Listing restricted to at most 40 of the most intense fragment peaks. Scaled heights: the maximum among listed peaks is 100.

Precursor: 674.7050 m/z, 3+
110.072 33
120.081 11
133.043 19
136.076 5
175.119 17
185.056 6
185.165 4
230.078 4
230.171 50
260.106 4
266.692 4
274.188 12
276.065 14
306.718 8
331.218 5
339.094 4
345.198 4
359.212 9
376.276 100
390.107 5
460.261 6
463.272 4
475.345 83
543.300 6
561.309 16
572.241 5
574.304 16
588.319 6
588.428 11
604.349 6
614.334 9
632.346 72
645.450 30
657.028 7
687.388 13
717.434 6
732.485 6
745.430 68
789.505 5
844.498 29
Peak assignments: 376.276 (y1 +K(+229.16)); 475.345 (y2 +V); 588.428 (y3 +L); 645.450 (y4 +G); 732.485 (y5 +S); 789.505 (y6 +G); 359.212 (b1 +(+229.16)-E); 460.261 (b2 +T); 561.309 (b3 +T); 632.346 (b4 +A); 745.430 (b5 +L); 844.498 (b6 +V); 543.300 (b3-H2O); 614.334 (b4-H2O); 331.218 (a1); 604.349 (a4); 717.434 (a5); 230.078 (int(DN)); 260.106 (int(VC(+57.02))); 276.065 (int(C(+57.02)D)); 390.107 (int(C(+57.02)DN)); 133.043 (imm(C(cam))); 230.171 (cleaved tag)
Assignment: (+229.16)-ETTALVC(+57.02)DNGSGLVK(+229.16) 0.99
Formula: C80[13C]8H150N20[15N]2O29S
Matched intensity: 78%
Bonds covered: 12 of 14
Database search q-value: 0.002
Precursor neutral mass: 2021.093 Da

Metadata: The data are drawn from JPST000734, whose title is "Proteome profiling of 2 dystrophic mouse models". Source organism: Mus musculus. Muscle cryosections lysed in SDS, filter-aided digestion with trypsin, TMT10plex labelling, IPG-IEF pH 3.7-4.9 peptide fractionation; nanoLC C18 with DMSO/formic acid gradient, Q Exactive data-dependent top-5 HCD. Sample details: strain: C57BL/6 background; material: tibialis anterior muscle; health: mixed: healthy and Duchenne muscular dystrophy models; time: 80 weeks of age; multiplexed genotypes: wild type, mdx, mdx52 (3 mice each); fraction: IEF fraction 32. For digestion, trypsin was used. Instrument used: Q Exactive. Fragmentation used: HCD.